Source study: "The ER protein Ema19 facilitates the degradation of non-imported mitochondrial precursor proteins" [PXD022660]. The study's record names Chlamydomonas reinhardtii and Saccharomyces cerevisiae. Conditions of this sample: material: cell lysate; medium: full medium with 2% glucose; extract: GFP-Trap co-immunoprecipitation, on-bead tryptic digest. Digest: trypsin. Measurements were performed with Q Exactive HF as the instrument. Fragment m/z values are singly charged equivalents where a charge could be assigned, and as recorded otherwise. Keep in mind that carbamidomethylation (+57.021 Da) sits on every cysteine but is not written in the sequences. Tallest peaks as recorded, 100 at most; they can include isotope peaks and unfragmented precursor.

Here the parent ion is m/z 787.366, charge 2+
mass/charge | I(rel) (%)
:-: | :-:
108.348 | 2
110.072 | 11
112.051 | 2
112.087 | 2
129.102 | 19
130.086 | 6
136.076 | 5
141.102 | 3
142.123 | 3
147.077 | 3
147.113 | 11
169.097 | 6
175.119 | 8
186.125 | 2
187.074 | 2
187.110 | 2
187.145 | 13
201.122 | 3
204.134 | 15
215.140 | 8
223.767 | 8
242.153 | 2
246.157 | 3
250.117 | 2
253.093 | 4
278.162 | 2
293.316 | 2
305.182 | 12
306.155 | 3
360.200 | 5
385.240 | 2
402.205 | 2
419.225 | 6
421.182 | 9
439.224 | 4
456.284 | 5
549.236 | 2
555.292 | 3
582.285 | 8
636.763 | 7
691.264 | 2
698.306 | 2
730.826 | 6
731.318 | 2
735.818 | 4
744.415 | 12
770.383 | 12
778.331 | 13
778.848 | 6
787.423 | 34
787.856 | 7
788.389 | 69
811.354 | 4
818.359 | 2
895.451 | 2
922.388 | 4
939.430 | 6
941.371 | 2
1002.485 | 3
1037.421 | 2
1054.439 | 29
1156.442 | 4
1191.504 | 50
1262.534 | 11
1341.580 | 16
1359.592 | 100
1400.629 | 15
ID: ITPAHDQNDYNTGK
Probability: 99%
Intensity explained: 60%; Bond coverage: 12 of 13; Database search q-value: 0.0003; From protein: Valine--tRNA ligase, mitochondrial (VAS1, P07806); Residues: 437-450; Measured neutral mass: 1572.717 Da; Order not fixed by the main ion series: N8-D9
Ions assigned: 110.07 Imm-H, 129.10 y1-H2O, 130.09 y1-NH3, 136.08 Imm-Y, 141.10 int. PA-CO, 147.11 y1, 169.10 int. PA, 186.13 y2-H2O, 187.11 y2-NH3, 187.15 a2, 204.13 y2, 215.14 b2, 253.09 int. HD, 305.18 y3, 306.16 int. PAH, 402.21 y4-NH3, 419.23 y4, 421.18 int. PAHD, 582.29 y5, 730.83 y13^2, 778.85 precursor-NH3^2, 811.35 y7, 922.39 y8-NH3, 939.43 y8, 1037.42 y9-NH3, 1054.44 y9, 1191.50 y10, 1262.53 y11, 1341.58 y12-H2O, 1359.59 y12